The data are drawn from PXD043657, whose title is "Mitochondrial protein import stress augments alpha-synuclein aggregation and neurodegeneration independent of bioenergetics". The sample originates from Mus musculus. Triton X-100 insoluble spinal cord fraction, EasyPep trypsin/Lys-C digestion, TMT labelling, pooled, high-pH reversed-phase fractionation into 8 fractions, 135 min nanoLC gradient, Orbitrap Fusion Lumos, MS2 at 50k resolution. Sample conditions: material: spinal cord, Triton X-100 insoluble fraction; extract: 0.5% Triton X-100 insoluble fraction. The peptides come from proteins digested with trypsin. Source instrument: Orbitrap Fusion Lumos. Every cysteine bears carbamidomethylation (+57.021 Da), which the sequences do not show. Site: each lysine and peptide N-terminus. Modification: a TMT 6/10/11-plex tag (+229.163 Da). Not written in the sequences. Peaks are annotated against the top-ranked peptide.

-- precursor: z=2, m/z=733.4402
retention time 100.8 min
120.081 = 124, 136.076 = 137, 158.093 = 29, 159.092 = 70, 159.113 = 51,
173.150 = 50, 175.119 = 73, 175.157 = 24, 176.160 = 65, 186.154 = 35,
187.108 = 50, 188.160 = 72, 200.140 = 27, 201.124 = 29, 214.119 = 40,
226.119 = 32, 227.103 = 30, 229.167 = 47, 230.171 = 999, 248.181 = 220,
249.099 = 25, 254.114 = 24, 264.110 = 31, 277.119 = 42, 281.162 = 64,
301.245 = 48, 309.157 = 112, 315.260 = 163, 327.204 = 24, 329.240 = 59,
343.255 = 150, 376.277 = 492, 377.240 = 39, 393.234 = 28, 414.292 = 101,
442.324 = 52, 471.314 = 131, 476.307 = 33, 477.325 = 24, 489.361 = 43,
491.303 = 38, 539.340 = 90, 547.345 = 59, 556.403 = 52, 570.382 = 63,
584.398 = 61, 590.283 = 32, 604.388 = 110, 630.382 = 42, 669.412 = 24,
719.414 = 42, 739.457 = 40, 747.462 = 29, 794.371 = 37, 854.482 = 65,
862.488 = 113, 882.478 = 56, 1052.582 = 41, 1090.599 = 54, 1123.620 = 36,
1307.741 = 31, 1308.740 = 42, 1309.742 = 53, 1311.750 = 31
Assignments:
376.28: y(1)
491.30: y(2)
604.39: y(3)
719.41: y(4)
882.48: y(5)
1052.58: y(7)
1123.62: y(8)
343.26: b(1)
414.29: b(2)
471.31: b(3)
584.40: b(4)
747.46: b(5)
862.49: b(6)
1090.60: b(8)
315.26: a(1)
556.40: a(4)
136.08: imm(Y)
230.17: tag ion
Proposed sequence: IAGLYDLDK (confident, 99%)
Modifications: only the fixed ones
Formula: C62[13C]8H114N12[15N]2O19
Explained intensity: 55%
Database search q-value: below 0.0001